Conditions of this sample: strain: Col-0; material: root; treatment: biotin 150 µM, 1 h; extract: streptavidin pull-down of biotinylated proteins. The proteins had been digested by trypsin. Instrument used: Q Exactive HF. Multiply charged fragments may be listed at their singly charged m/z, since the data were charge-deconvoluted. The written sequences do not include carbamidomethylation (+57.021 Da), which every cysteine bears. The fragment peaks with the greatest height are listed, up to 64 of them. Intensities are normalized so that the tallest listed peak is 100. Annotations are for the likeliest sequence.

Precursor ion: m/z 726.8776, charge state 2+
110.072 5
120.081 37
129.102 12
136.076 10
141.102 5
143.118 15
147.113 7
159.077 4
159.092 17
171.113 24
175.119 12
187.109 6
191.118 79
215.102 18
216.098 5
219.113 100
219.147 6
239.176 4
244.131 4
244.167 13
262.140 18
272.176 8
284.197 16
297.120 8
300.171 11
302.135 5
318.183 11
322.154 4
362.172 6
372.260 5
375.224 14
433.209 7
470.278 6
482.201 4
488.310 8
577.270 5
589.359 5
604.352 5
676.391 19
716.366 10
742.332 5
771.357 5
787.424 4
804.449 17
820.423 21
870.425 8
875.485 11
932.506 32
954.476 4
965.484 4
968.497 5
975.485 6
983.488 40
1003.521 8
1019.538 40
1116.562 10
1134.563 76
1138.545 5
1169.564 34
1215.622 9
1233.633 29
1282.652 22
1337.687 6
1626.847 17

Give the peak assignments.
147.113 (y1 +K) | 244.167 (y2 +P) | 372.260 (y3 +K) | 604.352 (y5 +TM) | 820.423 (y7 +TD) | 983.488 (y8 +Y) | 1169.564 (y9 +W) | 1282.652 (y10 +L) | 171.113 (b2 +AV) | 284.197 (b3 +L) | 470.278 (b4 +W) | 129.102 (y1-18) | 965.484 (y8-18) | 143.118 (a2) | 136.076 (imm Y) | 159.092 (imm W)

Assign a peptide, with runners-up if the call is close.
AVLWYTDTMKPK [99%]

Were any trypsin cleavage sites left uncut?
None present.